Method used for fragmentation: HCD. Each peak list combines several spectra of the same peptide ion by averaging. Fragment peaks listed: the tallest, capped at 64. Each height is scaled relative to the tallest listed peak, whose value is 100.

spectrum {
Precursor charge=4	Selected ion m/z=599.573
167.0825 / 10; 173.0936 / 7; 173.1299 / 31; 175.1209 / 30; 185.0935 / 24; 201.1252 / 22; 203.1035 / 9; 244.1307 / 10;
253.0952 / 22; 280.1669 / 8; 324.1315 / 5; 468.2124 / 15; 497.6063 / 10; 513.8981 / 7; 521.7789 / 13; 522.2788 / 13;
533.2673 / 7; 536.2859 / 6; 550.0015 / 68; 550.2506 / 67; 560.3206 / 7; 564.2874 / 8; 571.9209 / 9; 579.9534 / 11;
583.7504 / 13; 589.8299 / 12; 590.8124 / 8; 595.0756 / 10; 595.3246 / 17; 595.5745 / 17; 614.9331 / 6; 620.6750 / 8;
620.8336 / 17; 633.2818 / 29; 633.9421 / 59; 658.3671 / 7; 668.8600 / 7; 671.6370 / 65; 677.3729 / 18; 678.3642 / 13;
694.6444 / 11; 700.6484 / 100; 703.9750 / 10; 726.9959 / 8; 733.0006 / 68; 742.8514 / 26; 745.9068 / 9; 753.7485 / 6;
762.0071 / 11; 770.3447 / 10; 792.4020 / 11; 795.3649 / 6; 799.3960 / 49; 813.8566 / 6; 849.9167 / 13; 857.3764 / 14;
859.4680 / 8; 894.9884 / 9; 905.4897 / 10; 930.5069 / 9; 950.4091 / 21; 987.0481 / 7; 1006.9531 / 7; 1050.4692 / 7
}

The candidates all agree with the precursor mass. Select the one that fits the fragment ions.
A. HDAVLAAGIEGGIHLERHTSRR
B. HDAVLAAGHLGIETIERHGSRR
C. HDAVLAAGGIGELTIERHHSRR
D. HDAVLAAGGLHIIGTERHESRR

Option D: HDAVLAAGGLHIIGTERHESRR. Looking at matched b and y ions, we get 12 for A, 15 for B, 15 for C and 19 for D.

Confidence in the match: 99%
What each peak is: 175.1209 is y1, 253.0952 is b2, 324.1315 is b3, 497.6063 is y12^3, 521.7789 is b11^2, 522.2788 is b11^2 iso1, 536.2859 is b5, 564.2874 is y9^2, 595.0756 is parent-H2O^4, 595.3246 is parent-NH3^4, 595.5745 is parent-NH3^4 iso1, 620.6750 is y17^3, 620.8336 is y10^2, 658.3671 is y18^3, 668.8600 is y11-NH3^2, 677.3729 is y11^2, 678.3642 is b7, 745.9068 is y12^2, 792.4020 is b9, 859.4680 is y15^2, 894.9884 is y16^2, 905.4897 is b10, 930.5069 is y17^2, 987.0481 is y18^2